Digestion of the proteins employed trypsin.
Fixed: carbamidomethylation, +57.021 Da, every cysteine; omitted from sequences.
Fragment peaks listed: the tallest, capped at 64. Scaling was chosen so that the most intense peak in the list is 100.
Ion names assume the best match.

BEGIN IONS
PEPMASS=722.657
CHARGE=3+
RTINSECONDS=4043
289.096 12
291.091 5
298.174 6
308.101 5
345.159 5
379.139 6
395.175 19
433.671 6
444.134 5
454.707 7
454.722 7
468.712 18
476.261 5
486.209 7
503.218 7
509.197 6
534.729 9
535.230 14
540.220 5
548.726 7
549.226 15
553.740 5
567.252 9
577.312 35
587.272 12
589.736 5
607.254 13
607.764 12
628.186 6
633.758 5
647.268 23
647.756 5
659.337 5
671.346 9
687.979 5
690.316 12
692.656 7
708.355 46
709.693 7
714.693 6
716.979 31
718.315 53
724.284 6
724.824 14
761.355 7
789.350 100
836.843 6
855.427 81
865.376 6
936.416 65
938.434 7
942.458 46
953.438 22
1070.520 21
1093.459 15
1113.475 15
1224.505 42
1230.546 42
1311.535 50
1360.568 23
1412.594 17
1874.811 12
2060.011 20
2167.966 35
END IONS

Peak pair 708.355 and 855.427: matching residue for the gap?
The step is 147.072; phenylalanine (F) has residue mass 147.068 and matches it.

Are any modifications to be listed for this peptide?
No.

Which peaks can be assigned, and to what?
| m/z | ion |
|---|---|
| 289.096 | int CQ |
| 379.139 | int AFC |
| 395.175 | b7++ |
| 468.712 | b8++ |
| 476.261 | y4+ |
| 540.220 | b9-NH3++ |
| 548.726 | b9++ |
| 577.312 | y5+ |
| 587.272 | b5+ |
| 607.254 | y10-NH3++ |
| 647.268 | b11-H2O++ |
| 647.756 | b11-NH3++ |
| 690.316 | a6+ |
| 708.355 | y6+ |
| 716.979 | parent-NH3+++ |
| 718.315 | b6+ |
| 724.824 | y12++ |
| 761.355 | a7+ |
| 789.350 | b7+ |
| 836.843 | b14-H2O++ |
| 855.427 | y7+ |
| 936.416 | b8+ |
| 942.458 | y8+ |
| 1070.520 | y9+ |
| 1224.505 | b10+ |
| 1230.546 | y10+ |
| 1311.535 | b11+ |
| 1360.568 | y11-NH3+ |

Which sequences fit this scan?
SDREVMAFCQSFMTELSK (confidence 99%)

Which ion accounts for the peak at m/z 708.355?
Identity of m/z 708.355: y6+ - the last 6 residues (MTELSK), charge 1+.

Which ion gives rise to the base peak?
It is b7+ at m/z 789.350: the first 7 residues (SDREVMA), charge 1+.

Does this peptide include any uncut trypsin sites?
The sequence shows 1: after R3.